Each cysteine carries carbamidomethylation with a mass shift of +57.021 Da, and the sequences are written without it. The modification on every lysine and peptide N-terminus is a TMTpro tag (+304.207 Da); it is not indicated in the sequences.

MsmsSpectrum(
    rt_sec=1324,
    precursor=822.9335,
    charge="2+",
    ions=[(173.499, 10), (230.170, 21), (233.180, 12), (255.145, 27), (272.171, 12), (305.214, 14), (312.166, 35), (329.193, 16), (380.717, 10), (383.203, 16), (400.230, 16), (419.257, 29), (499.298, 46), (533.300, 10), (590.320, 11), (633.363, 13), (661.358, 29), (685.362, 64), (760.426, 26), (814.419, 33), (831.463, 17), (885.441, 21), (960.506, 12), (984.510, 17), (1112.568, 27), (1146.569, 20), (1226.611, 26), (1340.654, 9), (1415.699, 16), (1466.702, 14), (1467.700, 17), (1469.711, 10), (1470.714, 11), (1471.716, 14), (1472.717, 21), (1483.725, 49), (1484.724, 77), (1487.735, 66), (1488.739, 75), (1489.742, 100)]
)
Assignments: {"255.15": "y2-NH3", "272.17": "y2", "305.21": "intact tag", "312.17": "y3-NH3", "329.19": "y3", "383.20": "y4-NH3", "400.23": "y4", "419.26": "b1", "499.30": "y5", "533.30": "b2", "590.32": "b3", "633.36": "a4", "661.36": "b4", "685.36": "y7", "760.43": "b5", "831.46": "b6", "885.44": "y9", "960.51": "b7", "984.51": "y10", "1112.57": "y12", "1146.57": "b9", "1226.61": "y13"}
Proposed peptides:
1. NNGAVAEGEVAGPR: 0.99
Mods: only the fixed ones; Elemental formula: C62[13C]7H114N20[15N]2O24; Intensity explained: 47%; Source protein: Leucine rich repeat and Ig domain containing 2 (Lingo2, M0R752); Taxon: Rattus norvegicus

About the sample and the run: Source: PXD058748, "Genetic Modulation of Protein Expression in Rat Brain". Sampled organism(s): Rattus norvegicus. Sample conditions: material: whole brain. The protease here was trypsin. Which instrument and fragmentation? Orbitrap Fusion and HCD.